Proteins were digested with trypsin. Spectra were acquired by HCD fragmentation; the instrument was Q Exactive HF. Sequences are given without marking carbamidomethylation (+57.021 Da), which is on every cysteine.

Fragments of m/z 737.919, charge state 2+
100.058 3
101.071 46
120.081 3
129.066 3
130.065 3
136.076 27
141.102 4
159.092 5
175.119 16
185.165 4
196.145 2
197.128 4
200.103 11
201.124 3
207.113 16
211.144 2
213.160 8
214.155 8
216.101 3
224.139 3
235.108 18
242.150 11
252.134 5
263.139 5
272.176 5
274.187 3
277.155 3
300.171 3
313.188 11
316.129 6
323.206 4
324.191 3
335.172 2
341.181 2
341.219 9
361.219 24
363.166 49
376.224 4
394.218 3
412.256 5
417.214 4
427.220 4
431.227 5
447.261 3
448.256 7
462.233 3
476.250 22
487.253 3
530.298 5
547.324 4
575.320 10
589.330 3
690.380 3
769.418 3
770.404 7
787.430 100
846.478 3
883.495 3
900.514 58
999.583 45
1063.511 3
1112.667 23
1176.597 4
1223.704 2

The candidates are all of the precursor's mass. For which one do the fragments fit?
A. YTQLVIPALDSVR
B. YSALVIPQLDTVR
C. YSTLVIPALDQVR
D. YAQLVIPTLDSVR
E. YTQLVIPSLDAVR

(D)
Looking at matched b and y ions, we get 6 for A, 2 for B, 2 for C, 14 for D and 2 for E.

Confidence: confident
Annotated peaks: 101.071 immonium Q | 136.076 immonium Y | 175.119 y1 | 185.165 internal LV-CO | 200.103 internal AQ | 207.113 a2 | 211.144 internal IP | 213.160 internal LV | 214.155 internal QL-CO | 235.108 b2 | 242.150 internal QL | 274.187 y2 | 313.188 internal AQL | 335.172 a3 | 341.219 internal QLV | 361.219 y3 | 363.166 b3 | 394.218 y7^2 | 412.256 internal AQLV | 427.220 internal PTLD | 448.256 a4 | 476.250 b4 | 547.324 a5 | 575.320 b5 | 589.330 y5 | 690.380 y6 | 769.418 y7-H2O | 770.404 y7-NH3 | 787.430 y7 | 883.495 y8-NH3 | 900.514 y8 | 999.583 b9 | 1112.667 y10 | 1223.704 y11-NH3